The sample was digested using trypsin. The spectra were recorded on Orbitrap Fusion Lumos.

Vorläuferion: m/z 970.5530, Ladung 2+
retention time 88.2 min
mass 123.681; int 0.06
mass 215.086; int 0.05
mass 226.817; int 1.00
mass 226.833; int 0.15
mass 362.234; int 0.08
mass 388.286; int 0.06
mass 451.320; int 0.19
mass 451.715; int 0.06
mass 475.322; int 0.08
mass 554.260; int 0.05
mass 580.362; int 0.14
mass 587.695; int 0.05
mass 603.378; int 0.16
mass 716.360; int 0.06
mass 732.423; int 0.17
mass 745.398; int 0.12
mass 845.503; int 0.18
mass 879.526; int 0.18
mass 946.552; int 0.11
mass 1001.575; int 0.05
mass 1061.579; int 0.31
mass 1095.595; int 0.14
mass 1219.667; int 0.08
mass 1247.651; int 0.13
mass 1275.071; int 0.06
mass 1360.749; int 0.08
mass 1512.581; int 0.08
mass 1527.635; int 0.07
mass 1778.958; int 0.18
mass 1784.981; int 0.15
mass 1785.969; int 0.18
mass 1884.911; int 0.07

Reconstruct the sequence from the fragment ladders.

The neutral mass of the precursor (m/z 970.5530, 2+) is 1939.091 Da.

y ladder, starting at 19.018 for water plus a proton, read from the C-terminus:
y1 451.320: +432.302 = K(+304.21)
y2 580.362: +129.042 = E
y4 879.526: +299.164 = a gap that may be L/I + W (this step gives no order)
y6 1095.595: +216.069 = a gap that may be D + T, or E + S (this step gives no order)
What remains between the final y ion and the whole peptide (MH+)? 844.50 = a gap, not read here

b ions in order from the N-terminus, measured from a proton (1.007):
b1 362.234: +361.227 = G with the terminal +304.21
b2 475.322: +113.088 = L/I
b3 603.378: +128.056 = Q
b4 732.423: +129.045 = E
b5 845.503: +113.080 = L/I
b6 946.552: +101.049 = T
b7 1061.579: +115.027 = D
b8 1247.651: +186.072 = W
b9 1360.749: +113.098 = L/I
Delta (MH+ - H2O - last b): 561.34 = a gap that may be E + K(+304.21) (this step gives no order)

The matched peptide reads [TMTpro]-GLQEITDWIEK[TMTpro] and has a calculated mass of 1939.091 Da. These steps cannot tell L from I.

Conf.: very strong, 99%
Annotation:
- b1, 362.234
- y1, 451.320
- b2, 475.322
- y2, 580.362
- b3, 603.378
- b4, 732.423
- b5, 845.503
- y4, 879.526
- b6, 946.552
- b7, 1061.579
- y6, 1095.595
- a8, 1219.667
- b8, 1247.651
- b9, 1360.749